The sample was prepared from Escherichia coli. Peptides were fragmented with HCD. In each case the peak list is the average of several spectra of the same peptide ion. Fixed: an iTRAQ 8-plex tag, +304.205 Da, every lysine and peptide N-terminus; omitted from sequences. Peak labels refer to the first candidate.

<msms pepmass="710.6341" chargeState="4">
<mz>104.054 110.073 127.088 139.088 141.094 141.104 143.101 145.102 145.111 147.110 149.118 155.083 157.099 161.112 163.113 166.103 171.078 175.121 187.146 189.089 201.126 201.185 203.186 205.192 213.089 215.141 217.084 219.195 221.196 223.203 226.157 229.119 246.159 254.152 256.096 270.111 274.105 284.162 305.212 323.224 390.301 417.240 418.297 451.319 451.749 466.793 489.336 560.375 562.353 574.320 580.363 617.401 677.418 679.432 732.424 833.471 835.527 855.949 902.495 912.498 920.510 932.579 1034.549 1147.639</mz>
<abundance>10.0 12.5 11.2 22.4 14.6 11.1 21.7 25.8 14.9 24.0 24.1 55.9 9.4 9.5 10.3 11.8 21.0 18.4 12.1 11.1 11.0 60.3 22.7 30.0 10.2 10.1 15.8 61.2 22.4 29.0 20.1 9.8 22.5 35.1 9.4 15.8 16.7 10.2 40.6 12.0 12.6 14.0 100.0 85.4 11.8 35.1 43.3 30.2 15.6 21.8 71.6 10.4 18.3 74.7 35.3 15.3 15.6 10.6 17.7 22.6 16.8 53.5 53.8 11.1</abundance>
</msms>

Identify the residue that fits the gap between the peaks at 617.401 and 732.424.
Measured gap 115.023 versus residue mass 115.027: a match to aspartate (D).

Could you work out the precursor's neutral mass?
2838.507 Da, from (m/z − 1.00728) × 4.

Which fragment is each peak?
y1+ +K 451.32, y2+ +E 580.36, y3+ +V 679.43, y5+ +GV 835.53, y6+ +P 932.58, y6++ 466.79, b1+ +I 418.30, b2+ +A 489.34, b3+ +A 560.38, b4+ +G 617.40, b5+ +D 732.42, b6+ +T 833.47, b7+ +S 920.51, b8+ +N 1034.55, b9+ +L 1147.64, y2-H2O+ 562.35, b7-H2O+ 902.50, a1+ 390.30, internal PG-CO 127.09, internal PG 155.08, internal GV 157.10, internal TS-H2O 171.08, internal TL-CO 187.15, internal TS 189.09, internal VE-CO 201.13, internal DP 213.09, internal TL 215.14, internal DT 217.08, internal VE 229.12, internal PGV 254.15, internal GDT-H2O 256.10, internal DPG 270.11, internal GDT 274.11, cleaved tag 305.21

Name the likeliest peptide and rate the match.
IAAGDTSNLGDTSTLADPGVVEK
Chance of being right: 99%
Close rivals: nothing close

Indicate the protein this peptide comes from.
Acetyl-coenzyme A synthetase (acs, P27550), residues 618 to 640.

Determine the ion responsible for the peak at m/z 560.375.
m/z 560.375 corresponds to b3+, i.e. the first 3 residues (IAA), charge 1+.